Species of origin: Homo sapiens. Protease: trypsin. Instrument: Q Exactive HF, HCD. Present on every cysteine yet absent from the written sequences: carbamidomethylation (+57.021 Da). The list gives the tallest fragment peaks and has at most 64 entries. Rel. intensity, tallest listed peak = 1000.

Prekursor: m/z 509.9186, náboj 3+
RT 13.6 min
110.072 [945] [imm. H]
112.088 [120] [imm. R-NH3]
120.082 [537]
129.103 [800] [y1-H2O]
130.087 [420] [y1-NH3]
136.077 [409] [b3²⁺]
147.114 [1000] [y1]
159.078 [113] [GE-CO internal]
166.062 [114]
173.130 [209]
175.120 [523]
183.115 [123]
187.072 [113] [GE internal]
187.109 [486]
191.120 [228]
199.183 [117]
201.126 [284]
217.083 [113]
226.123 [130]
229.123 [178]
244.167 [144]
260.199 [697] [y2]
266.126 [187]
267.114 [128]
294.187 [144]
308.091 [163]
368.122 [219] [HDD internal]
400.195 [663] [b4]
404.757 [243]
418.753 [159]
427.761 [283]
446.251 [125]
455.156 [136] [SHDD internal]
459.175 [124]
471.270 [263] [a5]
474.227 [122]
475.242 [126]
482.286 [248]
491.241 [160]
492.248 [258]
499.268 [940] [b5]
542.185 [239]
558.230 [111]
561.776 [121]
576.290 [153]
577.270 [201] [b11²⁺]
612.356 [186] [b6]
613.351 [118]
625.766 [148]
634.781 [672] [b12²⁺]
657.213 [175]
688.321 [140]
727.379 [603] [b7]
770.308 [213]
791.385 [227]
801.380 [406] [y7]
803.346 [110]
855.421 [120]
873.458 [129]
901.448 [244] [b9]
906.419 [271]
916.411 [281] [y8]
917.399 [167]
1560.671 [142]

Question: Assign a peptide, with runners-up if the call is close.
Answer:
- RGGEVLDSSHDDIK (0.99)